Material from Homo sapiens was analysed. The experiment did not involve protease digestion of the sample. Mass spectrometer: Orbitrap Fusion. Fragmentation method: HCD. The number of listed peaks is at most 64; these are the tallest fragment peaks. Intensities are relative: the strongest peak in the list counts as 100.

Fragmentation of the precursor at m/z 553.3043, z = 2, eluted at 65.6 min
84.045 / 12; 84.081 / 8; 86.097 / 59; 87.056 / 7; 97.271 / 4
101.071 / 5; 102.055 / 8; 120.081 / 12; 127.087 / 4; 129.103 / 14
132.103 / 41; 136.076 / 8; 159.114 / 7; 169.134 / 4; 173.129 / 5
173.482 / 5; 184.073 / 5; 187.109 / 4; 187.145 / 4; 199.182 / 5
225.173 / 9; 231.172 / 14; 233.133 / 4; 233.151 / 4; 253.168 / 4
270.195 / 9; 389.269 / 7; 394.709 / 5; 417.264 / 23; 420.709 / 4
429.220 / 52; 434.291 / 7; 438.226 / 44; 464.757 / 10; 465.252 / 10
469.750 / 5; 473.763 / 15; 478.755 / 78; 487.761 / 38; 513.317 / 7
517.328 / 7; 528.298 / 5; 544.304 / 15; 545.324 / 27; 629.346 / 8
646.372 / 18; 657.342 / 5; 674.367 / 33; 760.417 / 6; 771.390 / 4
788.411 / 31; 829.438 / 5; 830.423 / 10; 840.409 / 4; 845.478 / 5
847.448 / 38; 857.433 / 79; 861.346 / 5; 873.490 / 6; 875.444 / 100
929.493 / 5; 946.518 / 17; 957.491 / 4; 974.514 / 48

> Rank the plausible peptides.
RLFQENSVL, very high, 99%

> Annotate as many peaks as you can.
ion	m/z
E-18 immonium	84.045
L/I immonium	86.097
N immonium	87.056
Q immonium	101.071
E immonium	102.055
F immonium	120.081
y1	132.103
internal SV-28	159.114
internal SV	187.109
y2	231.172
b2-17	253.168
b2	270.195
a3	389.269
b6^2+	394.709
b3	417.264
b7-18^2+	429.220
b7^2+	438.226
b8-18^2+	478.755
b8^2+	487.761
a4	517.328
b4-17	528.298
precursor-18^2+	544.304
b4	545.324
a5	646.372
b5-17	657.342
b5	674.367
a6	760.417
b6-17	771.390
b6	788.411
a7	847.448
b7-18	857.433
b7	875.444
a8	946.518
b8-17	957.491
b8	974.514

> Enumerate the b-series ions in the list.
b2, b3, b4, b5, b6, b7 and b8.